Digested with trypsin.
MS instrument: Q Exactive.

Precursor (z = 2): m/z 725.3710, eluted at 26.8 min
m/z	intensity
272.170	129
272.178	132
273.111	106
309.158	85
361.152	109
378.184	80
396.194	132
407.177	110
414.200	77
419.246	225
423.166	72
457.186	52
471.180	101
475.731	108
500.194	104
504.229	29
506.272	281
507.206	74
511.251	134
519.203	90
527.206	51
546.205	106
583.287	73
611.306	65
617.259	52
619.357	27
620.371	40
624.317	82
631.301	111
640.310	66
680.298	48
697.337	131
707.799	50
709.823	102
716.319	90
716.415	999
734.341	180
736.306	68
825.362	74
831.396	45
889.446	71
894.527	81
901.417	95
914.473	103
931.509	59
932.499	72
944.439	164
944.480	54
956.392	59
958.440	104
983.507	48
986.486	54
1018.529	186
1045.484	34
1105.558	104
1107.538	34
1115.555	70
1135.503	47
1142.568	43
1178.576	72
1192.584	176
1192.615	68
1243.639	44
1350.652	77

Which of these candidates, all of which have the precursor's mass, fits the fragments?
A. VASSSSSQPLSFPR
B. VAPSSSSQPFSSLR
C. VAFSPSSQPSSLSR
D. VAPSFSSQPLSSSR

A = VASSSSSQPLSFPR.

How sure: 0.99
Fragment annotation: y2 272.170, b5-H2O 414.200, y3 419.246, y4 506.272, y5 619.357, y12-H2O(2+) 631.301, y12(2+) 640.310, b8-H2O 716.319, y6 716.415, b8 734.341, b9 831.396, y8-NH3 914.473, y8 931.509, b10 944.480, y9 1018.529, y10 1105.558, b12 1178.576, y11 1192.584, y13 1350.652